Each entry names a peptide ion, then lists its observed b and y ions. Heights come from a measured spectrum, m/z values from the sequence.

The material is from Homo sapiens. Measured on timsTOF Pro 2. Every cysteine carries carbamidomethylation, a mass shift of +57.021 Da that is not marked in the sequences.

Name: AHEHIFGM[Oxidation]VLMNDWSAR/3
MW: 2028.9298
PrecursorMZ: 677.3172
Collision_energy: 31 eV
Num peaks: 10
519.267 230 y4
519.745 609 b9^2
634.294 490 y5
735.357 649 b6
748.337 999 y6
879.378 749 y7
992.462 490 y8
1038.483 509 b9
1091.530 280 y9
1151.567 749 b10

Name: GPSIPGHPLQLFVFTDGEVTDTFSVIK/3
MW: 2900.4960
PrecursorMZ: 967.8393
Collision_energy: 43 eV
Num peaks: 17
622.843 999 b12^2
672.377 762 b13^2
694.413 703 y6
796.435 451 b15^2
809.440 474 y7
910.488 637 y8
946.981 621 b18^2
1009.556 592 y9
1138.599 459 y10
1195.620 192 y11
1244.679 496 b12
1274.160 651 y23^2
1310.647 525 y12
1343.747 266 b13
1378.203 584 b26^2
1411.695 584 y13
1558.764 392 y14

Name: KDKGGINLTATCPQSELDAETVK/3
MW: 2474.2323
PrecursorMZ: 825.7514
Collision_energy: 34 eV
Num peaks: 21
464.267 481 b9^2
499.785 999 b10^2
547.309 563 y5
550.309 894 b11^2
608.806 579 y11^2
662.336 661 y6
688.822 661 y12^2
739.346 158 y13^2
742.880 706 b14^2
786.396 608 b15^2
825.388 743 y15^2
826.478 240 b8
850.917 774 b16^2
907.459 623 b17^2
927.526 683 b9
991.494 330 y9
1099.611 218 b11
1216.606 639 y11
1259.641 579 b12
1376.636 368 y12
1477.684 300 y13

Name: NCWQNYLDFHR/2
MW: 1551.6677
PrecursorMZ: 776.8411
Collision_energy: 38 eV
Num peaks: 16
275.081 226 b2
312.178 490 y2
459.246 484 y3
461.160 314 b3
574.273 258 y4
589.219 220 b4
687.357 327 y5
703.262 377 b5
850.421 999 y6
866.325 352 b6
964.464 471 y7
979.409 333 b7
1092.522 559 y8
1241.504 264 b9
1278.601 502 y9
1378.563 320 b10

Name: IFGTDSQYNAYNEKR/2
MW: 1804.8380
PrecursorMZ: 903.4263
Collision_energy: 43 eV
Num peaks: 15
318.181 999 b3
432.257 688 y3
534.256 839 b5
546.299 886 y4
709.363 848 y5
749.346 829 b7
780.400 905 y6
894.443 801 y7
912.410 688 b8
1057.506 641 y8
1097.490 490 b10
1185.565 698 y9
1272.597 519 y10
1387.624 726 y11
1545.693 650 y13

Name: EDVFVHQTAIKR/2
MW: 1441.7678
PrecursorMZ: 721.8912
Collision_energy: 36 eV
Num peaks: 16
245.077 625 b2
303.214 460 y2
344.145 747 b3
416.298 999 y3
487.335 834 y4
491.214 304 b4
588.383 704 y5
590.282 981 b5
716.441 96 y6
727.341 356 b6
853.500 695 y7
855.400 582 b7
952.569 547 y8
956.447 391 b8
1027.484 452 b9
1099.637 330 y9

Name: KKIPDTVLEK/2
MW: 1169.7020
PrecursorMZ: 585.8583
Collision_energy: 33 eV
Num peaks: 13
370.281 519 b3
389.239 359 y3
488.308 226 y4
582.361 340 b5
589.356 460 y5
683.409 297 b6
704.383 230 y6
782.477 741 b7
801.435 999 y7
895.561 741 b8
914.519 35 y8
1024.604 371 b9
1042.614 359 y9

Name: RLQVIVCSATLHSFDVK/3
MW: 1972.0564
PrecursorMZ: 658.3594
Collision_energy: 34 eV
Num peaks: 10
497.319 576 b4
595.309 390 y5
610.404 669 b5
709.472 279 b6
732.367 432 y6
733.401 737 b13^2
864.448 999 b15^2
869.503 517 b7
946.499 432 y8
1104.568 991 y10

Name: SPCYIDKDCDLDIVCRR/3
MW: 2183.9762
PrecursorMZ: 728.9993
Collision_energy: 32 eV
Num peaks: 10
345.123 677 b3
508.186 500 b4
603.790 440 y9^2
621.270 974 b5
736.297 390 b6
782.864 906 y12^2
818.430 601 y6
839.406 999 y13^2
920.938 931 y14^2
1000.953 957 y15^2

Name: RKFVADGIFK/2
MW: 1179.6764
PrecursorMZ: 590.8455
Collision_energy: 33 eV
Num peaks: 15
294.181 216 y2
407.265 220 y3
432.272 128 b3
464.287 156 y4
531.340 374 b4
579.314 21 y5
602.377 142 b5
650.351 202 y6
717.404 999 b6
749.419 95 y7
774.426 709 b7
887.510 734 b8
896.488 172 y8
1024.583 67 y9
1034.578 172 b9

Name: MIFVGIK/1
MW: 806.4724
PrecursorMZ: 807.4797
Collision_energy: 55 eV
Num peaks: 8
245.132 999 b2
317.218 717 y3
392.200 743 b3
416.287 162 y4
548.290 495 b5
563.355 640 y5
661.374 410 b6
676.439 563 y6

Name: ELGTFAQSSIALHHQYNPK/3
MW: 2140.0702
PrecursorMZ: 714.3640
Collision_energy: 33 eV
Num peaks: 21
300.155 263 b3
358.208 279 y3
401.203 511 b4
462.228 407 y7^2
521.272 228 y4
548.271 139 b5
554.288 360 y9^2
619.309 209 b6
649.330 465 y5
654.346 383 y11^2
697.862 987 y12^2
761.892 395 y13^2
786.389 341 y6
797.410 999 y14^2
870.944 635 y15^2
921.468 294 y16^2
923.448 271 y7
949.979 507 y17^2
1036.532 43 y8
1107.569 170 y9
1394.718 151 y12

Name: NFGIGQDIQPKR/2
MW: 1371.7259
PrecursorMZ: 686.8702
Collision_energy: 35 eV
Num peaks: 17
262.119 570 b2
303.214 747 y2
319.140 747 b3
400.267 999 y3
432.224 215 b4
489.246 281 b5
528.325 984 y4
617.304 259 b6
641.409 992 y5
732.331 688 b7
756.436 681 y6
845.415 377 b8
884.495 584 y7
941.516 873 y8
973.474 481 b9
1054.600 459 y9
1111.622 511 y10